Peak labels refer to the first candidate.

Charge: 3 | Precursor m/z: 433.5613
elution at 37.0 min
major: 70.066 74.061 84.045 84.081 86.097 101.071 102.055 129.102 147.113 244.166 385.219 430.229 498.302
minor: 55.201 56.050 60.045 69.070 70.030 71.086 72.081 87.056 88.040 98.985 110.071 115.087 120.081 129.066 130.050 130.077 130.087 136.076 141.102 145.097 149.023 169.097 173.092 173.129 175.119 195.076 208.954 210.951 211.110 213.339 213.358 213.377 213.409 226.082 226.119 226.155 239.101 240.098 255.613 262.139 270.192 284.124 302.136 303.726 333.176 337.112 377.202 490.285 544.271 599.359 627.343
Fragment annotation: 70.066 is immonium P, 74.061 is y1++, 84.045 is immonium E-H2O, 84.081 is immonium K-NH3, 86.097 is immonium L/I, 87.056 is immonium N, 88.040 is immonium D, 101.071 is immonium Q, 102.055 is immonium E, 129.102 is y1-H2O, 130.087 is y1-NH3, 141.102 is internal-PA-CO, 147.113 is y1, 169.097 is internal-PA, 262.139 is y2, 270.192 is b2, 284.124 is internal-PAD, 333.176 is y3, 385.219 is b3, 430.229 is y4, 498.302 is b4, 544.271 is y5, 627.343 is b5
Candidate: RIDIEQNPADK (prob. 0.99)
Molecular formula: C54H91N17O20; Precursor mass error: -0.4 ppm; Protein match: OmpR family (FTRO_0060220, A0A3F3H287); Protein positions: 118-128; Protein's organism: Fructobacillus tropaeoli; Residues whose order the peaks leave open: R1-I2

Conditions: The sample analysed here came from Fructobacillus tropaeoli. Sample details: strain: CRL 2034; material: cell-free extract; medium: MRSf; time: 24 h growth; extract: size-exclusion chromatography selenium peak fraction, trypsin digest. Peptides were generated by digestion with trypsin. Which instrument and fragmentation? Q Exactive HF and HCD.